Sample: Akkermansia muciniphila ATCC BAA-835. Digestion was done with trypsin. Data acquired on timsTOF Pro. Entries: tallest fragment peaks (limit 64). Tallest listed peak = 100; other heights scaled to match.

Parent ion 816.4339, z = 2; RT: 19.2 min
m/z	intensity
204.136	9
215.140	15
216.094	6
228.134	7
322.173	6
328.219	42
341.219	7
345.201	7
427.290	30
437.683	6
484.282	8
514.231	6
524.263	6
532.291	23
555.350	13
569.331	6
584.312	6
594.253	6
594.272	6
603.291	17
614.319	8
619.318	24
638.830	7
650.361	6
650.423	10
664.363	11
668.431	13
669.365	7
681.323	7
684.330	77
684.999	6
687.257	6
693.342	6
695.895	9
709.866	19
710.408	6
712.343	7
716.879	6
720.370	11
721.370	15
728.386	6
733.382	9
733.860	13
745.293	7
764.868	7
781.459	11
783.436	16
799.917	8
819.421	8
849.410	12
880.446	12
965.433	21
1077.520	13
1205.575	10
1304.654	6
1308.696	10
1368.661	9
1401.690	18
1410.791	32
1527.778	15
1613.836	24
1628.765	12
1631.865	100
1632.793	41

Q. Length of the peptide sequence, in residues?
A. Peptide length = 14 residues.

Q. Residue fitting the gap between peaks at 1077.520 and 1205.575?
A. Delta = 128.055; match: glutamine (Q) (residue mass 128.059).

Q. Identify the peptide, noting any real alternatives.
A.
- TILVQLDETSPRPY - secure

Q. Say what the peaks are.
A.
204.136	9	?
215.140	15	b(2)
216.094	6	?
228.134	7	?
322.173	6	?
328.219	42	b(3)
341.219	7	LVQ internal
345.201	7	?
427.290	30	b(4)
437.683	6	?
484.282	8	?
514.231	6	?
524.263	6	?
532.291	23	y(4)
555.350	13	b(5)
569.331	6	?
584.312	6	?
594.253	6	?
594.272	6	?
603.291	17	y(10)^2
614.319	8	?
619.318	24	y(5)
638.830	7	?
650.361	6	?
650.423	10	b(6)-H2O
664.363	11	?
668.431	13	b(6)
669.365	7	?
681.323	7	?
684.330	77	?
684.999	6	?
687.257	6	?
693.342	6	?
695.895	9	?
709.866	19	?
710.408	6	?
712.343	7	?
716.879	6	?
720.370	11	y(6)
721.370	15	?
728.386	6	?
733.382	9	?
733.860	13	?
745.293	7	?
764.868	7	?
781.459	11	?
783.436	16	?
799.917	8	?
819.421	8	?
849.410	12	y(7)
880.446	12	?
965.433	21	?
1077.520	13	y(9)
1205.575	10	y(10)
1304.654	6	y(11)
1308.696	10	?
1368.661	9	?
1401.690	18	?
1410.791	32	?
1527.778	15	?
1613.836	24	?
1628.765	12	?
1631.865	100	prec
1632.793	41	?

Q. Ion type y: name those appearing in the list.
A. y4, y5, y6, y7, y9, y10 and y11.

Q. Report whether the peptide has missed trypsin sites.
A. No missed sites.

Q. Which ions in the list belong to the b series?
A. b2, b3, b4, b5 and b6.